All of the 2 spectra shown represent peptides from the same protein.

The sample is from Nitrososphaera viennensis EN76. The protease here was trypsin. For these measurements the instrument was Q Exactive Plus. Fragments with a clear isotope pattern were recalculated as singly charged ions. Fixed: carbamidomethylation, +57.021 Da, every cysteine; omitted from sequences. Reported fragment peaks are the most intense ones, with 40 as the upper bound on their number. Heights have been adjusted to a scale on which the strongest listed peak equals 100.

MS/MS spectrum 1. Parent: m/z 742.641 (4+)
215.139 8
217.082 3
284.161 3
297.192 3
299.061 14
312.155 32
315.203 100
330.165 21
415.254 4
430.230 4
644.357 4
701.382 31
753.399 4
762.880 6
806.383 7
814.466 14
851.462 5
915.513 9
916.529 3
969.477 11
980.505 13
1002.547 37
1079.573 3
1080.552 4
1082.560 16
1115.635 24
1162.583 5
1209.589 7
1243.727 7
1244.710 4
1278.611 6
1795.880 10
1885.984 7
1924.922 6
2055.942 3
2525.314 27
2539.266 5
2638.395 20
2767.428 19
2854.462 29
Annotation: internal-TI at 215.139, internal-SE at 217.082, y_3-H2O at 297.192, b_3-H2O at 312.155, y_3 at 315.203, b_3 at 330.165, internal-LSTI at 415.254, y_4 at 430.230, y_6 at 644.357, y_7 at 701.382, y_8 at 814.466, y_9 at 915.513, y_10 at 1002.547, b_11 at 1082.560, y_11 at 1115.635, y_12 at 1243.727, y_17 at 1885.984, y_24 at 2525.314, y_25 at 2638.395, y_26 at 2767.428, y_27 at 2854.462
Likeliest peptide: ISELGGRAPSNPTEWEKLSTIGTLDPAK
Confidence: 99%
Other contenders: none

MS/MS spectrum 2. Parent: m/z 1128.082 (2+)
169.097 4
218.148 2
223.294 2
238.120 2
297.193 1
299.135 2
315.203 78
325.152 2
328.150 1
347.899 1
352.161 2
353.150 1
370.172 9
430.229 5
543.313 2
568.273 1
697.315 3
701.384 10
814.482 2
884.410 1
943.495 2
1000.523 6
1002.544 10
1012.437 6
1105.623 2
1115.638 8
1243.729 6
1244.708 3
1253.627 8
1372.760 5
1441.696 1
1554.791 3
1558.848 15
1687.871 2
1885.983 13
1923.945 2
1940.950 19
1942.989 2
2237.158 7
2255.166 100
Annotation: b_2 at 169.097, y_2 at 218.148, b_3-H2O at 238.120, y_3-H2O at 297.193, internal-PSN at 299.135, y_3 at 315.203, internal-PTE at 328.150, b_4-H2O at 352.161, b_4-NH3 at 353.150, b_4 at 370.172, y_4 at 430.229, y_5 at 543.313, b_6 at 568.273, b_7 at 697.315, y_7 at 701.384, y_17++ at 943.495, y_18++ at 1000.523, y_10 at 1002.544, b_9 at 1012.437, y_11 at 1115.638, y_12 at 1243.729, b_11 at 1253.627, y_13 at 1372.760, b_13 at 1441.696, b_14 at 1554.791, y_14 at 1558.848, y_15 at 1687.871, y_17 at 1885.983, b_18-NH3 at 1923.945, b_18 at 1940.950, parent at 2255.166
Likeliest peptide: APSNPTEWEKLSTIGTLDPAK
Confidence: 99%
Other contenders: none

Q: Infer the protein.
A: Putative ferritin, Dps family protein (dps2, A0A060HLA0).

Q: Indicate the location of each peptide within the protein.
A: ISELGGRAPSNPTEWEKLSTIGTLDPAK (71-98), APSNPTEWEKLSTIGTLDPAK (78-98).

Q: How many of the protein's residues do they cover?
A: 28 of 163 residues; coverage 17%.